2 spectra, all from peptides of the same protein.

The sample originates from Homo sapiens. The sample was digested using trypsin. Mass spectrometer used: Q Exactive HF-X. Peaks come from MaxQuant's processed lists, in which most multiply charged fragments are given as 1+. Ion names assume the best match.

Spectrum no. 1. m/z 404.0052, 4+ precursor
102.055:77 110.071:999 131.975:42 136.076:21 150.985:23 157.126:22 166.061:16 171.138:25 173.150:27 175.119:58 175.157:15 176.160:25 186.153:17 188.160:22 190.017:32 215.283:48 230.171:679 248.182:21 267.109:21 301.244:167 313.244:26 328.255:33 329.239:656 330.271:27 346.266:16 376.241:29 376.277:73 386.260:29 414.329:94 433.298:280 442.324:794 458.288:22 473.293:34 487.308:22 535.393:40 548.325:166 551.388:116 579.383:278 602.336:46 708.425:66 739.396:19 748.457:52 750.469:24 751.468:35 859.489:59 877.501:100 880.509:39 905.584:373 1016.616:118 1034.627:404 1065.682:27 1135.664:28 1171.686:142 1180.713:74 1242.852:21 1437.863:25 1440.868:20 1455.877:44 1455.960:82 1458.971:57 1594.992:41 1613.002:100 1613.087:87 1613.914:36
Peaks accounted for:
ion	m/z
y1	376.277
y2	433.298
y3	548.325
y4	905.584
y5	1034.627
y6	1171.686
b1	329.239
b2	442.324
b3	579.383
b4	708.425
b5	1065.682
b6	1180.713
y5-H2O	1016.616
a1	301.244
a2	414.329
a3	551.388
parent	1613.002
int. HE	267.109
int. K(+229.16)D	473.293
int. EK(+229.16)	487.308
int. EK(+229.16)D	602.336
int. HEK(+229.16)D	739.396
imm E	102.055
imm H	110.071
cleaved tag	230.171
Peptide call: (+229.16)-VIHEK(+229.16)DGK(+229.16)
Assignment confidence: 99%

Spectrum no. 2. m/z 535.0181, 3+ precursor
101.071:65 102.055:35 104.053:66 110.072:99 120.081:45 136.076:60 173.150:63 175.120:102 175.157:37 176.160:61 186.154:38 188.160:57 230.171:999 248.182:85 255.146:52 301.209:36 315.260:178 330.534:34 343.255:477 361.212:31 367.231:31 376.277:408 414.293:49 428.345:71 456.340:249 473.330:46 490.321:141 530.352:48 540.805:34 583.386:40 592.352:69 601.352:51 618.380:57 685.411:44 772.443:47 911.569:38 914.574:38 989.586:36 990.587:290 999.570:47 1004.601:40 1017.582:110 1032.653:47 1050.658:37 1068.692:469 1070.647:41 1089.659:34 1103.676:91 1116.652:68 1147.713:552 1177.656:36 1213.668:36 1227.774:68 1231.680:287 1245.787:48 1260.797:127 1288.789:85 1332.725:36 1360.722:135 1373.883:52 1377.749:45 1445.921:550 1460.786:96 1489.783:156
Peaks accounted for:
ion	m/z
y1	376.277
y3	592.352
y5	1050.658
y6	1147.713
y7	1260.797
b1	343.255
b2	456.340
b7	1227.774
y5-H2O	1032.653
a1	315.260
a2	428.345
int. PTK(+229.16)TD	772.443
cleaved tag	230.171
Peptide call: (+229.16)-LIPTK(+229.16)TDK(+229.16)
Assignment confidence: 98%

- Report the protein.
  Kinectin (KTN1, Q86UP2).

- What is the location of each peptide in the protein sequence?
  LIPTKTDK (47-54), VIHEKDGK (802-809).

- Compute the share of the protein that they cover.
  The peptides include 16 of the 1357 residues of the protein (1%).